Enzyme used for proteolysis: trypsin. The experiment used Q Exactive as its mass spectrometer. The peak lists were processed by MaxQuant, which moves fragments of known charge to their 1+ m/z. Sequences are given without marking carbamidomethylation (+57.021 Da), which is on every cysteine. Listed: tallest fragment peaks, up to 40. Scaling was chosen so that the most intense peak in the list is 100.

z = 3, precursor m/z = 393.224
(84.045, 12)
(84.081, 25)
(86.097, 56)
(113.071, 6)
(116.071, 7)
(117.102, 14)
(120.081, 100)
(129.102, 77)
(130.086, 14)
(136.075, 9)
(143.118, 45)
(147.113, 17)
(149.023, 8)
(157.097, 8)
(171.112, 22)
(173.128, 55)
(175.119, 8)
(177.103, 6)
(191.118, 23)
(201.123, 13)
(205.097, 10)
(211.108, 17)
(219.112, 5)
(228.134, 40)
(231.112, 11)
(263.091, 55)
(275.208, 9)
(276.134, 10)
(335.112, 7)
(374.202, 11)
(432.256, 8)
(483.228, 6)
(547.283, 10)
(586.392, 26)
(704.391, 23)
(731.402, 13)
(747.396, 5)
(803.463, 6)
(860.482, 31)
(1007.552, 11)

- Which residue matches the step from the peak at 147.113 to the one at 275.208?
  The gap amounts to 128.095; the matching residue is lysine (K) at residue mass 128.095.

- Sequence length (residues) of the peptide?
  Number of residues: 11.

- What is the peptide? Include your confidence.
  {"VAFGVNDSIKK": "confident"}

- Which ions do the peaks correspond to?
  84.081: immonium K-17
86.097: immonium L/I
120.081: immonium F
129.102: y1-18
130.086: y1-17
143.118: a2
147.113: y1
171.112: b2
275.208: y2
276.134: int. AFG
704.391: y6
803.463: y7
860.482: y8
1007.552: y9

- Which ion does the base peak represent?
  m/z 120.081 is due to immonium F, that is, the immonium ion of phenylalanine.

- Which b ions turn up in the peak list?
  b2.